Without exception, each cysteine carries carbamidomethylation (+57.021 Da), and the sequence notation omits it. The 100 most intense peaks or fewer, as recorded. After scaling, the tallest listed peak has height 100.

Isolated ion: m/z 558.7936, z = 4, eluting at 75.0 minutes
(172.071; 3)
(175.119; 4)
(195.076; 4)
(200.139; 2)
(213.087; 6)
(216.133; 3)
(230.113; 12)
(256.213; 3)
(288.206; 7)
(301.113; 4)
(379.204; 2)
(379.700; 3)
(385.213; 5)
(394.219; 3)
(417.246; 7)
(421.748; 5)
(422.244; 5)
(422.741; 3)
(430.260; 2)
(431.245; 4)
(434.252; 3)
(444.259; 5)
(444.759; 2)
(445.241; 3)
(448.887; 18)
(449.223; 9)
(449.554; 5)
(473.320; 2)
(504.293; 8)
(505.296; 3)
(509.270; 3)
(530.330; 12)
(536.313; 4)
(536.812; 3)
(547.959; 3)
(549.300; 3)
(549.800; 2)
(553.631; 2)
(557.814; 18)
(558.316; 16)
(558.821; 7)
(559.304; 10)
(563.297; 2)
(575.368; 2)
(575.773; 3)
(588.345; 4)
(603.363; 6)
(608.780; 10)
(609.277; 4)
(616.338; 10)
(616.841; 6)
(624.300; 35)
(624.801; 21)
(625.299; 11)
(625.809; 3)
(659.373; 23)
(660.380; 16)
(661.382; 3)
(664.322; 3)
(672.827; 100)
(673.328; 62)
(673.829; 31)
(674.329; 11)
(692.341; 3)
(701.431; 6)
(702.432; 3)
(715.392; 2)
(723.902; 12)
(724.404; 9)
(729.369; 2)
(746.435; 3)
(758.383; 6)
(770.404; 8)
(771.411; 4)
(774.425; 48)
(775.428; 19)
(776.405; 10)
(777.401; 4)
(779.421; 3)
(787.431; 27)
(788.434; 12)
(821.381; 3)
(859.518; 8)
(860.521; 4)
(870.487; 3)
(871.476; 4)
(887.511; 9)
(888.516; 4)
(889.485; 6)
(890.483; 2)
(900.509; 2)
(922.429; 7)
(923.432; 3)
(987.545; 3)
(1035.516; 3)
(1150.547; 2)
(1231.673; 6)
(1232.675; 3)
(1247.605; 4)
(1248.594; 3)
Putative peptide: SRLFVGNLPPDITEEEMRK with an M+1 precursor, probability 0.90
Share of listed intensity explained: 56%
Protein: Non-POU domain-containing octamer-binding protein (NONO, Q15233)
Location: 74-92
Protein's organism: Homo sapiens
Measured neutral mass: 2231.145 Da (M+1 peak)
Stretches of unproven order: S1-F4, G6-N7, M17-K19
Fragment assignments: 172.071 [internal GN] | 213.087 [internal PD] | 379.204 [b7-NH3^2] | 434.252 [y3] | 444.259 [b8^2] | 444.759 [b8^2 isotope] | 448.887 [y11^3] | 449.223 [y11^3 isotope] | 449.554 [y11^3 2nd isotope] | 504.293 [b4] | 505.296 [b4 isotope] | 563.297 [y4] | 575.368 [a5] | 575.773 [y9^2] | 603.363 [b5] | 624.300 [y10^2] | 624.801 [y10^2 isotope] | 625.299 [y10^2 2nd isotope] | 672.827 [y11^2] | 673.328 [y11^2 isotope] | 673.829 [y11^2 2nd isotope] | 674.329 [y11^2 3rd isotope] | 692.341 [y5] | 729.369 [y12^2] | 746.435 [a7] | 770.404 [b14^2] | 774.425 [b7] | 775.428 [b7 isotope] | 821.381 [y6] | 859.518 [a8] | 860.521 [a8 isotope] | 870.487 [b8-NH3] | 887.511 [b8] | 888.516 [b8 isotope] | 922.429 [y7] | 923.432 [y7 isotope] | 1035.516 [y8] | 1150.547 [y9]

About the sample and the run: Sampled organism(s): Homo sapiens. The sample was digested using trypsin. The data were collected using HCD fragmentation.